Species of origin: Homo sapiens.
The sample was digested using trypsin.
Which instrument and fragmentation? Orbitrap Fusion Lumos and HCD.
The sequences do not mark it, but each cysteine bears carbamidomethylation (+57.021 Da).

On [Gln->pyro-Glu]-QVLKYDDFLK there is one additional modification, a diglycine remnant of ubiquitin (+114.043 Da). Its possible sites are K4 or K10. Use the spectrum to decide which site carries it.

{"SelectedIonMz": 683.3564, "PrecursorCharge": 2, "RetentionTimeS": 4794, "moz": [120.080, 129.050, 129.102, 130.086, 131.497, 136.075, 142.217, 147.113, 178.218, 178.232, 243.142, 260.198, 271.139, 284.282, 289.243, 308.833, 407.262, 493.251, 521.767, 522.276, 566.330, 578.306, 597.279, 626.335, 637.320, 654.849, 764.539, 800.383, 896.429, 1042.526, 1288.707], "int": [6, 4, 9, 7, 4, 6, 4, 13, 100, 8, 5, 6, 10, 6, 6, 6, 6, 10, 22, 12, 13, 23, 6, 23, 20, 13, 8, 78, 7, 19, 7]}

K4 is the site: [Gln->pyro-Glu]-QVLK[GG]YDDFLK. Ion evidence (b4+ at 566.330, y5+ at 637.320 and y6+ at 800.383) fits K4, not K10.

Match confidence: confident
Marked peaks:
m/z 120.080: immonium F
m/z 129.102: y1-H2O+
m/z 130.086: y1-NH3+
m/z 136.075: immonium Y
m/z 147.113: y1+
m/z 260.198: y2+
m/z 407.262: y3+
m/z 521.767: y7++
m/z 566.330: b4+
m/z 578.306: y8++
m/z 637.320: y5+
m/z 800.383: y6+
m/z 1042.526: y7+